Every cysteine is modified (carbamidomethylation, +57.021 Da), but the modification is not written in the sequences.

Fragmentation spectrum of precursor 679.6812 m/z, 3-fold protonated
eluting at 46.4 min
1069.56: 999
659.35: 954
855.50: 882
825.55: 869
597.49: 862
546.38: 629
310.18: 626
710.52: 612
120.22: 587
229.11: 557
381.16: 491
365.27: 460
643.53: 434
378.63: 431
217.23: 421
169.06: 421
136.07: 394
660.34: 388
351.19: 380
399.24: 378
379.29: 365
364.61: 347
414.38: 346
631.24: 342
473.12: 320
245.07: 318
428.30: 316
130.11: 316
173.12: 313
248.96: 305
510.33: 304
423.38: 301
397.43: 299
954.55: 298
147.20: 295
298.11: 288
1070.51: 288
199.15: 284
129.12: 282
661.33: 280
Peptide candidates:
1. FNHFLPVIDEDISSIYK (99%)
Theoretical neutral mass: 2036.0255 Da
Intensity explained: 57%
Bonds covered: 13 of 16
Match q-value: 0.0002
Measured neutral mass: 2036.022 Da
Order not fixed by the main ion series: F1-H3, P6-V7
Assignments:
120.22 imm(F)
129.12 y1-H2O
136.07 imm(Y)
147.20 y1
310.18 y2
399.24 b3
423.38 y3
428.30 b7²⁺
510.33 y4
546.38 b4
597.49 y5
659.35 b5
660.34 b5 isotope
710.52 y6
825.55 y7
855.50 b7
954.55 y8
1069.56 y9
1070.51 y9 isotope

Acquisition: The sample was taken from Buchnera aphidicola str. APS (Acyrthosiphon pisum). Tests a procedure to isolate flagellum basal body complexes from the membrane of the aphid endosymbiont Buchnera aphidicola. Samples were taken at five successive purification steps (lysate, pH 10, first spin, third spin, final pellet) and analysed by proteomics to follow the enrichment of flagellum-related proteins. Recorded for this sample: strain: APS (symbiont of Acyrthosiphon pisum); material: Buchnera cells isolated from pea aphids; host: Acyrthosiphon pisum line LSR1, 4th instar. The digestion used trypsin. The instrument in this experiment was Orbitrap Fusion. Fragment m/z values are accurate only to about 0.5.